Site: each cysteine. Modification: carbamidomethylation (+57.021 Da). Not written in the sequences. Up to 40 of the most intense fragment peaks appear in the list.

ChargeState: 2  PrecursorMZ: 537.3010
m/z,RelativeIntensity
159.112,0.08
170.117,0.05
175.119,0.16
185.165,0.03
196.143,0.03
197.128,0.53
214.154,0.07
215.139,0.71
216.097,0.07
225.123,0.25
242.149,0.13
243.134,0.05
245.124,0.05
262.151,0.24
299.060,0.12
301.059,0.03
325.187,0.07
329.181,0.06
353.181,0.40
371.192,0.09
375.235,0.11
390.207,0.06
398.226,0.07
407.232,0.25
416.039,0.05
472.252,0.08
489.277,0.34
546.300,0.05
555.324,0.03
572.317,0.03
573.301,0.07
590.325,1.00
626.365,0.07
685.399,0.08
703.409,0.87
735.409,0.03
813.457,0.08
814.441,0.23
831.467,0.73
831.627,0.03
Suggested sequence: EIQLTNISR, 99%
Mods: none | Molecular formula: C45H80N14O16 | Theoretical neutral mass: 1072.5877 Da | From protein: Succinate dehydrogenase/fumarate reductase iron-sulfur subunit (B9G79_00035, A0A1Z3N3N0) | Protein positions: 232-240 | Neutral mass: 1072.587 Da | Order not shown by the fragments: E1-I2
Assignments: 175.119 y1, 214.154 internal IQ-CO, 215.139 a2, 216.097 internal TN, 225.123 b2-H2O, 242.149 internal IQ, 243.134 b2, 245.124 y2-NH3, 262.151 y2, 329.181 internal LTN, 353.181 b3-H2O, 371.192 b3, 375.235 y3, 407.232 y7-H2O(2+), 472.252 y4-NH3, 489.277 y4, 572.317 y5-H2O, 573.301 y5-NH3, 590.325 y5, 685.399 y6-H2O, 703.409 y6, 813.457 y7-H2O, 814.441 y7-NH3, 831.467 y7

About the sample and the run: Sample conditions: organism: Bdellovibrio bacteriovorus; material: cells; extract: whole cell extract; method: Q Exactive, HCD, 120 min gradient. The enzyme used for digestion was trypsin. Fragmentation by HCD.